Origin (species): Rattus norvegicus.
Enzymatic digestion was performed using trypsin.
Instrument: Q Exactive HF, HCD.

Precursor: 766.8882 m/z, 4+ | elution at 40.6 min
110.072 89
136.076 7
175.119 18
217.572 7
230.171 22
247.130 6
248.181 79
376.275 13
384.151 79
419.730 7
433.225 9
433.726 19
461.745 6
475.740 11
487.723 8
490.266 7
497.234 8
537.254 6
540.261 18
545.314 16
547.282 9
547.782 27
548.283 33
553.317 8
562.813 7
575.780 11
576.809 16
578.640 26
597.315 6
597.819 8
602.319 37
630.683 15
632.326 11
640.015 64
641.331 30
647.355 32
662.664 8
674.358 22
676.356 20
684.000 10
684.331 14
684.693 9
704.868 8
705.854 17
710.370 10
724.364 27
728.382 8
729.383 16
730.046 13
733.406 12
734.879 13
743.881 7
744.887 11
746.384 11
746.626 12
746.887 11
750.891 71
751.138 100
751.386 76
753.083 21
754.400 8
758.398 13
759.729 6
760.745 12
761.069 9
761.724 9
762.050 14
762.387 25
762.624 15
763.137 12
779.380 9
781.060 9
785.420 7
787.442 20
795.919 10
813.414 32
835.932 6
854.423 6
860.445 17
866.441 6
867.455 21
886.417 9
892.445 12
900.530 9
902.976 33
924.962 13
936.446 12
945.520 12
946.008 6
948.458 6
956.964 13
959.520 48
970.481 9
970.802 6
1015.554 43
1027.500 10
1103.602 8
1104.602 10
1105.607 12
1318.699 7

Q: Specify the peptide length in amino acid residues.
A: Peptide length = 22 residues.

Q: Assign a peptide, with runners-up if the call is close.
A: (+229.16)-VESELLDHEEM(+15.99)VDK(+229.16)PDIGSYER - 99%

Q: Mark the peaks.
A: 110.072 [imm H], 136.076 [imm Y], 175.119 [y1], 230.171 [tag ion], 545.314 [b3], 576.809 [b8^2+], 632.326 [b9-H2O^2+], 641.331 [b9^2+], 647.355 [y9^2+], 674.358 [b4], 684.000 [y15^3+], 684.331 [y15^3+ isotope], 704.868 [y10^2+], 705.854 [b10^2+], 710.370 [b14^3+], 724.364 [y6], 750.891 [parent-CH4SO^4+], 751.138 [parent-CH4SO^4+ isotope], 751.386 [parent-CH4SO^4+ 2nd isotope], 754.400 [y11^2+], 762.387 [parent-H2O^4+], 762.624 [parent-NH3^4+], 781.060 [b16^3+], 787.442 [b5], 860.445 [y13-CH4SO^2+], 886.417 [b13^2+], 892.445 [y13^2+], 900.530 [b6], 924.962 [y14-CH4SO^2+], 936.446 [y8], 948.458 [y14-NH3^2+], 956.964 [y14^2+], 1015.554 [b7]

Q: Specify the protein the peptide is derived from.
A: Dmx-like 2 (Dmxl2, F1M3W5), residues 2102 to 2123.

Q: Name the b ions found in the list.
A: b3, b4, b5, b6, b7, b8, b9, b10, b13, b14 and b16.